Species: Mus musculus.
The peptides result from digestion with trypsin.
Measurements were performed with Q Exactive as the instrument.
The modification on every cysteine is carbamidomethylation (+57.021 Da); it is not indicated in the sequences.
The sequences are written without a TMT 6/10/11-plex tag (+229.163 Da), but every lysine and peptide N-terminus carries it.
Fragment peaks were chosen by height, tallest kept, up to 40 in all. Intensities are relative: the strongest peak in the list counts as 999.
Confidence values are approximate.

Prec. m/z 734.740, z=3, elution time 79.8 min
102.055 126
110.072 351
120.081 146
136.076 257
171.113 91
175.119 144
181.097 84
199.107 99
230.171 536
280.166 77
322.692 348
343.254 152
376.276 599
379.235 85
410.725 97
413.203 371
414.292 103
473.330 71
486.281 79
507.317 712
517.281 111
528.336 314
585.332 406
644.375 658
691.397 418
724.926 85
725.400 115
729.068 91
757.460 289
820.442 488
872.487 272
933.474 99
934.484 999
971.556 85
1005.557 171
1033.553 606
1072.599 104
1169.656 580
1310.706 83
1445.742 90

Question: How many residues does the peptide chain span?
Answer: Residue count: 16.

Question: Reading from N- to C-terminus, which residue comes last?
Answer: It is lysine (K).

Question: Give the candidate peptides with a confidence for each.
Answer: LAGGYENVPTVDIHMK
Probability correct: 99%

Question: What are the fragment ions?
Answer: 102.055 (immonium E), 110.072 (immonium H), 136.076 (immonium Y), 171.113 (int(PT-CO)), 181.097 (int(PT-H2O)), 199.107 (int(PT)), 230.171 (tag ion), 322.692 (y3++), 343.254 (b1), 376.276 (y1), 379.235 (y4++), 413.203 (int(PTVD)), 414.292 (b2), 486.281 (y6++), 507.317 (y2), 528.336 (b4), 585.332 (y8++), 644.375 (y3), 691.397 (b5), 729.068 (precursor-NH3+++), 757.460 (y4), 820.442 (b6), 872.487 (y5), 934.484 (b7), 971.556 (y6), 1005.557 (a8), 1033.553 (b8), 1072.599 (y7), 1169.656 (y8), 1445.742 (b12)